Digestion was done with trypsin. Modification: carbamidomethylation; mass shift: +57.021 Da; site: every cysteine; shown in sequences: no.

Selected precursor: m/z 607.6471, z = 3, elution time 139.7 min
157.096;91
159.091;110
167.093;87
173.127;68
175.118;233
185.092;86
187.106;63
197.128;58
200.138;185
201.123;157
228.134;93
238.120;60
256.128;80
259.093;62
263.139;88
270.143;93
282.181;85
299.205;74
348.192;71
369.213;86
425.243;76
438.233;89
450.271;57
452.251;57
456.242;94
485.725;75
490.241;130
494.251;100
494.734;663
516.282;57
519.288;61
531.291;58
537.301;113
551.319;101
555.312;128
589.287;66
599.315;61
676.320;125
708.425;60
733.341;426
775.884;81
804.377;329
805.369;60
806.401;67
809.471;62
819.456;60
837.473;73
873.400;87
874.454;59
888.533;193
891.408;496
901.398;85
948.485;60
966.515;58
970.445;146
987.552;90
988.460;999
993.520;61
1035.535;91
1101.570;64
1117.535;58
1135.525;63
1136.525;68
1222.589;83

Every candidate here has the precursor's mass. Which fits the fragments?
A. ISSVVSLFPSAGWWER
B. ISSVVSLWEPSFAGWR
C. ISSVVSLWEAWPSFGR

ISSVVSLFPSAGWWER, candidate A. Matched b and y ions by option: 10 for A, 3 for B and 3 for C.

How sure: very strong
What each peak is: 157.096 internal PS-CO, 159.091 imm(W), 173.127 a2, 175.118 y1, 185.092 internal PS, 187.106 internal SV, 201.123 b2, 256.128 internal PSA, 270.143 b3-H2O, 348.192 internal SLF, 369.213 b4-H2O, 485.725 y8-H2O²⁺, 490.241 y3, 494.734 y8²⁺, 555.312 b6-H2O, 676.320 y4, 733.341 y5, 804.377 y6, 873.400 y7-H2O, 891.408 y7, 970.445 y8-H2O, 988.460 y8, 1135.525 y9, 1136.525 y9+i